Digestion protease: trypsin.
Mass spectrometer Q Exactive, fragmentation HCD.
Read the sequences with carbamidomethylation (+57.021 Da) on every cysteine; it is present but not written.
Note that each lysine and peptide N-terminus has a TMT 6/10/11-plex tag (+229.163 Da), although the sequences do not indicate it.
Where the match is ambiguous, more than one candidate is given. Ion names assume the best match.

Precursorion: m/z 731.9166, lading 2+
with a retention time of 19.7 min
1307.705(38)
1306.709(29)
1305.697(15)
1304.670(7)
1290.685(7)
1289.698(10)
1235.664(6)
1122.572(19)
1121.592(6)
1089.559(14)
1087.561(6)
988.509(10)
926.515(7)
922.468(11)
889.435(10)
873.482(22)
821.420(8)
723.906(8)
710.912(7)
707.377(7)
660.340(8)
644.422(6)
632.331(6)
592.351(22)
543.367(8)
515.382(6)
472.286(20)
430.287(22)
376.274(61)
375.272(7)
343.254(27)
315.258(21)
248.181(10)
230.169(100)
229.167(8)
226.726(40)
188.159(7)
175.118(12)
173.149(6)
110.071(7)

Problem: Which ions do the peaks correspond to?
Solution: y1 +K 376.274 | b1 +L 343.254 | b3 +CE 632.331 | b6 +AGE 889.435 | b7 +V 988.509 | b8 +V 1087.561 | y7-NH3^2 472.286 | a1 315.258 | cleaved tag 230.169

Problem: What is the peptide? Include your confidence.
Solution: LCEAGEVVK, probability 0.99
Another precursor seems to contribute: LSLTNDTDK, charge 2, m/z 732.92; its peaks: b2 430.287 | b3 543.367 | y3 592.351 | b4 644.422 | y4 707.377 | y5 821.420 | b6 873.482 | y6 922.468 | b8 1089.559 | y8 1122.572